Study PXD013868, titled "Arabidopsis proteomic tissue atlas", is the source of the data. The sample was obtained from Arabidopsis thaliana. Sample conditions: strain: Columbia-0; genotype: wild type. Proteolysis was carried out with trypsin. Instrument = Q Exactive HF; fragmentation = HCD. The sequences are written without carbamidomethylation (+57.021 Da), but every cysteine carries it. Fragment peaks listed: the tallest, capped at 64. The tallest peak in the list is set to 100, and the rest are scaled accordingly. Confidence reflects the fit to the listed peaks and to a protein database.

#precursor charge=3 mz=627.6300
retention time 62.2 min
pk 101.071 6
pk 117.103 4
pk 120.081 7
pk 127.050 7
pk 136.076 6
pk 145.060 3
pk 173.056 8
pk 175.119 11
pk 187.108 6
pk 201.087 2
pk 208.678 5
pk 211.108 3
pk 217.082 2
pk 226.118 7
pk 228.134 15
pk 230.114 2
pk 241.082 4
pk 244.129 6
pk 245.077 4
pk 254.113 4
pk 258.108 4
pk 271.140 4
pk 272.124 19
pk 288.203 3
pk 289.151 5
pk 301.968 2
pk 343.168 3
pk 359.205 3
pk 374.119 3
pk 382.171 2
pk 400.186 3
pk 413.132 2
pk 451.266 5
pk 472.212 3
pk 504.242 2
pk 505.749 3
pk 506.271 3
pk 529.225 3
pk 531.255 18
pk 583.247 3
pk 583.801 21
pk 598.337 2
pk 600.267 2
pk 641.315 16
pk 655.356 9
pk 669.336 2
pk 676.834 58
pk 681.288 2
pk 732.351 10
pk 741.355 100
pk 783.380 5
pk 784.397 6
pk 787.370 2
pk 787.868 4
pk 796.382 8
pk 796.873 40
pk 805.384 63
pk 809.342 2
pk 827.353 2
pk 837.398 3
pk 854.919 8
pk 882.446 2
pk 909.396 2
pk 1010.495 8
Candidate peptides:
1. GDVQEADRPEEGFYIR	confident, 99%
Modifications: none | Formula: C81H121N23O29 | Calculated mass: 1879.8701 Da | Precursor error: -1.0 ppm | Matched intensity: 80% | Bonds covered: 13 of 15 | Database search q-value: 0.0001 | Precursor neutral mass: 1879.868 Da | Stretches of unproven order: G1-D2, P9-E10
Labelled peaks: immonium Q at 101.071, immonium F at 120.081, immonium Y at 136.076, a2 at 145.060, b2 at 173.056, y1 at 175.119, internal EA at 201.087, internal VQ at 228.134, internal QE-CO at 230.114, a3 at 244.129, b3-H2O at 254.113, internal QE at 258.108, b3 at 272.124, y2 at 288.203, b4-H2O at 382.171, b4 at 400.186, y3 at 451.266, internal EADR at 472.212, y8^2+ at 505.749, b5 at 529.225, y9^2+ at 583.801, y4 at 598.337, b6 at 600.267, y10^2+ at 641.315, y5 at 655.356, y11^2+ at 676.834, y12-H2O^2+ at 732.351, y12^2+ at 741.355, y6 at 784.397, y13-H2O^2+ at 796.382, y13-NH3^2+ at 796.873, y13^2+ at 805.384, y14^2+ at 854.919, y8 at 1010.495